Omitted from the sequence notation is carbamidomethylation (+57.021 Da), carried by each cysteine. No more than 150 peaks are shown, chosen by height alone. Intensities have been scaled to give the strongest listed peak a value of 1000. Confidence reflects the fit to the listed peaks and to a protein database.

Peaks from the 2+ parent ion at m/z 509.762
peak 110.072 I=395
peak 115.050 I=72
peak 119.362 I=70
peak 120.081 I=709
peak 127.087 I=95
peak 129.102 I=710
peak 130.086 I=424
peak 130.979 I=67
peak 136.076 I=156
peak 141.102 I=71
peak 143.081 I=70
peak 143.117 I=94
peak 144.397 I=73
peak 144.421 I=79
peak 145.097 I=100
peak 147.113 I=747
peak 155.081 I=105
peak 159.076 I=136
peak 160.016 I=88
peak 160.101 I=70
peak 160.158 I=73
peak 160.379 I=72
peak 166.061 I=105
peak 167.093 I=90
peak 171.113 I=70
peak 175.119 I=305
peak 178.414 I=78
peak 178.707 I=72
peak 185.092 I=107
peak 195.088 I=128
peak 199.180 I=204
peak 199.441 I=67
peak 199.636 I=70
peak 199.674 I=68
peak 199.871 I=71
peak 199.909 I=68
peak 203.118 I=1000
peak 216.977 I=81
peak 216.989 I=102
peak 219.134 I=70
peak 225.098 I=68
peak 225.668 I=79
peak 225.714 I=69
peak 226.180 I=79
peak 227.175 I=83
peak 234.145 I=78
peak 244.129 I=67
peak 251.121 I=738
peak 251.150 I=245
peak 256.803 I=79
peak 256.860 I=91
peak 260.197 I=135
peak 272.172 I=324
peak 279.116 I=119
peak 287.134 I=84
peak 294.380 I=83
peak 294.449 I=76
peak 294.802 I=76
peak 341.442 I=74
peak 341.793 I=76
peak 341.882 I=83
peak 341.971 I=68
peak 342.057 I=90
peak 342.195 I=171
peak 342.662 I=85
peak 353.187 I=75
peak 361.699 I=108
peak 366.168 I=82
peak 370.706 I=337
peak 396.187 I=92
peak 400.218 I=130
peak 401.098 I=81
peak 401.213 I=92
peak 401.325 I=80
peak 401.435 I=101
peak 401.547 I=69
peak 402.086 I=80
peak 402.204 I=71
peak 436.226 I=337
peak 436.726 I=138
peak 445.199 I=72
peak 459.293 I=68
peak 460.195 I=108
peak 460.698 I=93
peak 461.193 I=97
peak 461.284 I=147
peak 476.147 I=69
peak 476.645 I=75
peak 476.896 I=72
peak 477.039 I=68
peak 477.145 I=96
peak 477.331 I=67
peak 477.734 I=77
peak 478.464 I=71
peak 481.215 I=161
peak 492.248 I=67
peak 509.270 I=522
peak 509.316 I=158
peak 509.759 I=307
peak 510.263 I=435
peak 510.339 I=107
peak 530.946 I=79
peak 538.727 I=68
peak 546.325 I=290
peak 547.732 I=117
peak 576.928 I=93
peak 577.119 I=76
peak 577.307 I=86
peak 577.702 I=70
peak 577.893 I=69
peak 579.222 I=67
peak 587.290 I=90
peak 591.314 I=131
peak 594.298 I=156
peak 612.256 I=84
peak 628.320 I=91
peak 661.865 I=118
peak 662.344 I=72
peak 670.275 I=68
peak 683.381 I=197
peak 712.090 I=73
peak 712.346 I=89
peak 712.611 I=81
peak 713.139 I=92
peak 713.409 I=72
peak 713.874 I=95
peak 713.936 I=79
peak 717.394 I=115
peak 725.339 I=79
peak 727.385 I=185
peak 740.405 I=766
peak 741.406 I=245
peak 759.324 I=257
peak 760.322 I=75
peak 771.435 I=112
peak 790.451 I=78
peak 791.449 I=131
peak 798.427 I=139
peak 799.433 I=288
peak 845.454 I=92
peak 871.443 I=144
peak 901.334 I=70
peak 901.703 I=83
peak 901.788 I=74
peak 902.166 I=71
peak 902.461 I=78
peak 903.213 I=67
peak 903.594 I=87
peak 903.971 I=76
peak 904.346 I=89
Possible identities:
#1 FMGHSQAIK, 0.99
Formula: C45H71N13O12S | Theoretical neutral mass: 1017.5066 Da | Share of listed intensity explained: 36% | Cleavages seen: 7 of 8 | Protein match: Pre-mRNA-processing factor 17 (A0A0F7SRN1) | Protein's organism: Phaffia rhodozyma
Peak labels:
| m/z | ion |
|---|---|
| 147.113 | y1 |
| 260.197 | y2 |
| 459.293 | y4 |
| 546.325 | y5 |
| 683.381 | y6 |
| 342.195 | y6²⁺ |
| 740.405 | y7 |
| 370.706 | y7²⁺ |
| 871.443 | y8 |
| 436.226 | y8²⁺ |
| 279.116 | b2 |
| 759.324 | b7 |
| 129.102 | y1-H2O |
| 130.086 | y1-NH3 |
| 361.699 | y7-H2O²⁺ |
| 670.275 | b6-H2O |
| 251.121 | a2 |
| 509.759 | precursor²⁺ |
| 287.134 | internal SQA |
| 400.218 | internal SQAI |
| 110.072 | immonium H |
| 120.081 | immonium F |
| 436.726 | y8²⁺+i |
| 741.406 | y7+i |
| 760.322 | b7+i |

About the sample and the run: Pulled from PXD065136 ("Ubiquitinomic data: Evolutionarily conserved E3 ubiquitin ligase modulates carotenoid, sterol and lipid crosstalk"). Sample source (organism): Phaffia rhodozyma. Digestion of the proteins employed trypsin. Acquisition details: instrument Q Exactive HF-X, fragmentation HCD.